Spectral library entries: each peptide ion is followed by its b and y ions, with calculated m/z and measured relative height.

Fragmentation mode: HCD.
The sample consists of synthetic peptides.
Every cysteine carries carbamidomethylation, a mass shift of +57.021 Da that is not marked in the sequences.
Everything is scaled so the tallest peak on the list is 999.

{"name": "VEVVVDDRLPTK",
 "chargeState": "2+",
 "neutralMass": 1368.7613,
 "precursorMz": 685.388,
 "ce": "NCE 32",
 "ms2": [[147.113,70,"y1"],[229.118,999,"b2"],[248.160,20,"y2"],[328.187,480,"b3"],[345.213,130,"y3"],[365.216,10,"y6^2"],[427.255,90,"b4"],[458.297,20,"y4"],[472.264,40,"y8^2"],[521.798,100,"y9^2"],[571.332,190,"y10^2"],[614.398,130,"y5"],[635.854,80,"y11^2"],[729.425,300,"y6"],[844.452,340,"y7"],[912.479,60,"b8"],[943.521,589,"y8"],[1025.563,80,"b9"],[1042.589,420,"y9"],[1141.658,230,"y10"],[1223.663,20,"b11"],[1270.700,30,"y11"]]}

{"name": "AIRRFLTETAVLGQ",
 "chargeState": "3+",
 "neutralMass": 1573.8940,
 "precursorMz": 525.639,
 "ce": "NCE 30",
 "ms2": [[147.076,240,"y1"],[204.098,260,"y2"],[317.182,50,"y3"],[494.290,30,"b8^2"],[544.814,40,"b9^2"],[580.333,370,"b10^2"],[629.867,999,"b11^2"],[686.409,639,"b12^2"],[714.920,669,"b13^2"]]}

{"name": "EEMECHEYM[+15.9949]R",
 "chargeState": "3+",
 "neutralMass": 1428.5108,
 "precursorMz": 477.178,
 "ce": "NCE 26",
 "ms2": [[175.119,20,"y1"],[259.092,50,"b2"],[322.154,10,"y2"],[376.163,120,"y5^2"],[456.179,679,"y6^2"],[485.218,50,"y3"],[520.700,839,"y7^2"],[586.220,999,"y8^2"],[614.260,60,"y4"],[650.741,60,"y9^2"],[751.319,40,"y5"],[911.350,10,"y6"]]}

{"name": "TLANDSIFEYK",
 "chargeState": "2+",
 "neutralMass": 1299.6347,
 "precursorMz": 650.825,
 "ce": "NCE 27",
 "ms2": [[147.113,40,"y1"],[215.139,629,"b2"],[286.176,110,"b3"],[310.176,120,"y2"],[400.219,20,"b4"],[439.219,60,"y3"],[515.246,20,"b5"],[543.759,30,"y9^2"],[586.287,150,"y4"],[600.301,30,"y10^2"],[699.371,60,"y5"],[786.403,130,"y6"],[901.430,150,"y7"],[1015.473,300,"y8"],[1086.510,999,"y9"],[1199.594,20,"y10"]]}

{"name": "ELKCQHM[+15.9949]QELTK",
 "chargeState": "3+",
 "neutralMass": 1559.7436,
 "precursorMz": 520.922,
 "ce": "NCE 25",
 "ms2": [[147.113,200,"y1"],[595.768,599,"y9^2"],[659.816,999,"y10^2"],[707.826,200,"b11^2"],[765.381,200,"y6"]]}

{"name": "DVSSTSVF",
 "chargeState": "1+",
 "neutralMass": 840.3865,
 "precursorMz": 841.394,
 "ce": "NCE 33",
 "ms2": [[166.086,80,"y1"],[215.103,999,"b2"],[265.155,220,"y2"],[302.135,749,"b3"],[389.167,200,"b4"],[490.214,120,"b5"],[577.246,160,"b6"]]}

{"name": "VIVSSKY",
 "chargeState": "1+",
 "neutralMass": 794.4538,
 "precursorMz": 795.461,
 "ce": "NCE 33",
 "ms2": [[182.081,40,"y1"],[213.160,999,"b2"],[310.176,519,"y2"],[312.228,320,"b3"],[397.208,320,"y3"],[399.260,140,"b4"],[484.240,500,"y4"],[486.292,40,"b5"],[583.309,380,"y5"],[614.387,70,"b6"],[696.393,60,"y6"]]}

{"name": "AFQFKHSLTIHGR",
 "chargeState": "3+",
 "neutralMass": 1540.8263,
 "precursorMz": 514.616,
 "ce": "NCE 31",
 "ms2": [[175.119,500,"y1"],[185.103,143,"y3^2"],[219.113,428,"b2"],[232.140,214,"y2"],[292.169,143,"y5^2"],[347.171,214,"b3"],[369.199,714,"y3"],[392.227,143,"y7^2"],[423.716,214,"b7^2"],[460.757,714,"y8^2"],[482.283,500,"y4"],[524.804,285,"y9^2"],[530.782,143,"b9^2"],[583.331,999,"y5"],[598.338,642,"y10^2"],[662.368,571,"y11^2"],[696.415,357,"y6"],[735.902,214,"y12^2"],[783.447,428,"y7"],[920.506,357,"y8"]]}

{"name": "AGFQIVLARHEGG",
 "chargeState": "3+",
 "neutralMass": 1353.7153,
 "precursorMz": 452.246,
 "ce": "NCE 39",
 "ms2": [[129.066,310,"b2"],[133.061,60,"y2"],[262.103,20,"y3"],[276.134,450,"b3"],[313.654,50,"y6^2"],[370.196,130,"y7^2"],[399.162,300,"y4"],[404.193,30,"b4"],[419.730,110,"y8^2"],[476.272,20,"y9^2"],[555.263,200,"y5"],[626.300,679,"y6"],[739.385,999,"y7"],[838.453,889,"y8"],[951.537,310,"y9"],[1079.596,30,"y10"]]}

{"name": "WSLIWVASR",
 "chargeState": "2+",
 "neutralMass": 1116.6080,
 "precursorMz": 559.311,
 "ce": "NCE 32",
 "ms2": [[175.119,60,"y1"],[262.151,60,"y2"],[274.119,160,"b2"],[309.672,20,"y5^2"],[333.188,190,"y3"],[387.203,100,"b3"],[432.257,340,"y4"],[500.287,30,"b4"],[618.336,999,"y5"],[731.420,539,"y6"],[844.504,490,"y7"],[931.536,440,"y8"]]}

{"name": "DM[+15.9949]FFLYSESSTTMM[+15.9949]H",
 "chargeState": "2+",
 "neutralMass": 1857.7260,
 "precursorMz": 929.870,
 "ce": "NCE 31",
 "ms2": [[156.077,140,"y1"],[263.070,999,"b2"],[303.112,80,"y2"],[410.138,879,"b3"],[434.153,120,"y3"],[470.181,50,"y8^2"],[535.200,110,"y4"],[557.206,320,"b4"],[636.248,100,"y5"],[670.291,90,"b5"],[723.280,80,"y6"],[810.312,190,"y7"],[939.355,90,"y8"],[1026.387,350,"y9"],[1189.450,340,"y10"],[1302.534,160,"y11"],[1449.603,60,"y12"]]}

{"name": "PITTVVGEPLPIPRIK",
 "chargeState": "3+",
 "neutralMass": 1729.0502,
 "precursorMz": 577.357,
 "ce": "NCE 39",
 "ms2": [[211.144,150,"b2"],[312.192,90,"b3"],[362.247,40,"y6^2"],[413.239,80,"b4"],[512.308,120,"b5"],[513.351,420,"y4"],[611.376,80,"b6"],[626.435,50,"y5"],[668.398,50,"b7"],[723.488,999,"y6"],[797.440,100,"b8"],[836.572,50,"y7"],[933.624,200,"y8"],[1119.688,60,"y10"],[1218.757,20,"y11"]]}